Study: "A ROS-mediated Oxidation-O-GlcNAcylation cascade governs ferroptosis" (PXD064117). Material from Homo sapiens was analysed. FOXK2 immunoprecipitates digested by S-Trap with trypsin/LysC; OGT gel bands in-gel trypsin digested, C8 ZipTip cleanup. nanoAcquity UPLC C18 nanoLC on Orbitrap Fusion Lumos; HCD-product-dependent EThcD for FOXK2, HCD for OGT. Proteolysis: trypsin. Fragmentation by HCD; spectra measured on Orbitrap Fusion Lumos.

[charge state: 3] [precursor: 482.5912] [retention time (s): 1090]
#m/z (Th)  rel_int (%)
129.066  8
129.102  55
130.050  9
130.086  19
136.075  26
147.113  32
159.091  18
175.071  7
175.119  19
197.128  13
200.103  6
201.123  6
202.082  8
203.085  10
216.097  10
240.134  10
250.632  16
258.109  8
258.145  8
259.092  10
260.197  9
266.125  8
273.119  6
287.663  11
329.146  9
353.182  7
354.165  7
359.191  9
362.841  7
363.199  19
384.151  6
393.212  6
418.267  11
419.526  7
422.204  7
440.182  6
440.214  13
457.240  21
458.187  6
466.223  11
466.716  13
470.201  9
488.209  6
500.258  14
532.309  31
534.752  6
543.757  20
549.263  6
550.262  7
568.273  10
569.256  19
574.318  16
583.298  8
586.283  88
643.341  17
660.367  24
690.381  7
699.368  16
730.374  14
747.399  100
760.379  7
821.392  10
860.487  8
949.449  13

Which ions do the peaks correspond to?
147.113 -> y1, 260.197 -> y2, 418.267 -> y4, 532.309 -> y5, 660.367 -> y6, 747.399 -> y7, 860.487 -> y8, 258.145 -> b2, 457.240 -> b4, 586.283 -> b5, 699.368 -> b6, 129.102 -> y1-H2O, 130.086 -> y1-NH3, 201.123 -> y4-NH3++, 643.341 -> y6-NH3, 730.374 -> y7-NH3, 240.134 -> b2-H2O, 440.214 -> b4-NH3, 568.273 -> b5-H2O, 569.256 -> b5-NH3, 549.263 -> b10-H2O++, 200.103 -> int(AQ), 202.082 -> int(NS), 216.097 -> int(SQ), 258.109 -> int(QE), 273.119 -> int(NSA), 329.146 -> int(EAQ), 458.187 -> int(EAQE)

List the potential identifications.
KEAQELSQNSAIK (0.99)
Probably mixed in: SSWHQSSFHSTR/3 at m/z 482.89, with 175.071 -> b2, 175.119 -> y1, 363.199 -> y3, 500.258 -> y4, 821.392 -> y7, 949.449 -> y8